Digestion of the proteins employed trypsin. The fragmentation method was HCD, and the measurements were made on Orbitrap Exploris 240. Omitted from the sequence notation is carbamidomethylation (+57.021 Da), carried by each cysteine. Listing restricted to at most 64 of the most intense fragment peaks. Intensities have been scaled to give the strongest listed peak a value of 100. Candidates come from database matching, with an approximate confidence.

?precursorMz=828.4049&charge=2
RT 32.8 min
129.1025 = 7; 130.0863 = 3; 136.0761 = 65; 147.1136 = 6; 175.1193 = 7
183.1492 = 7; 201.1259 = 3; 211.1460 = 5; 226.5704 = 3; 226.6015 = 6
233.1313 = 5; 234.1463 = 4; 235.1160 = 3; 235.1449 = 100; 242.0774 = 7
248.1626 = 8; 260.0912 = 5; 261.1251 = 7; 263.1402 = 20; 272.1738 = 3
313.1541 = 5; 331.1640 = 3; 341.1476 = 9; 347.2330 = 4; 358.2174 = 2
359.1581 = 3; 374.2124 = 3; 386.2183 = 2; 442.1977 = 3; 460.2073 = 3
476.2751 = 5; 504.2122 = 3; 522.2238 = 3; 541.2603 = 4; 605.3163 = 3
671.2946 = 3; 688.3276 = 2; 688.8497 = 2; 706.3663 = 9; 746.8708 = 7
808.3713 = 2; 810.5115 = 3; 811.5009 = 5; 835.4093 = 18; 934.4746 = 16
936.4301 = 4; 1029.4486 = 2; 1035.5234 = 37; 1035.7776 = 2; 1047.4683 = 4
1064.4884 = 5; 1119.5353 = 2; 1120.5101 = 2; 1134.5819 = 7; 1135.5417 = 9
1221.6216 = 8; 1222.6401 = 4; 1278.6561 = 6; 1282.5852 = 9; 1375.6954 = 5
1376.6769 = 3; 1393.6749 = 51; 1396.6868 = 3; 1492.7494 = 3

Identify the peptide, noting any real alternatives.
1. YVN(+0.98)GSVTVETEEVTK (prob. 0.99)

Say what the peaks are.
y1-H2O 129.10, y1-NH3 130.09, Imm-Y 136.08, y1 147.11, internal-VT 201.13, a2 235.14, internal-N(+0.98)GS-H2O 242.08, y2 248.16, internal-N(+0.98)GS 260.09, b2 263.14, y3 347.23, internal-VN(+0.98)GS 359.16, y4 476.28, b5-H2O 504.21, b5 522.22, y5 605.32, y13-H2O++ 688.33, y6 706.37, y14++ 746.87, y7 835.41, y8 934.47, y9 1035.52, y10 1134.58, y11 1221.62, y12 1278.66, y13 1393.67, y14 1492.75

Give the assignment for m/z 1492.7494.
m/z: 1492.7494 | Ion: y14 | Description: the last 14 residues (VNGSVTVETEEVTK), charge 1+

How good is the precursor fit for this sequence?
The mass error is +0.9 ppm, as the calculated m/z is 828.4042.

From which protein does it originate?
Protein ACTIVITY OF BC1 COMPLEX KINASE 8, chloroplastic (ABC1K8, Q93Y08), residues 113 to 127 (not unique: other genes encoding it, 1).

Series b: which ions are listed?
b2 and b5.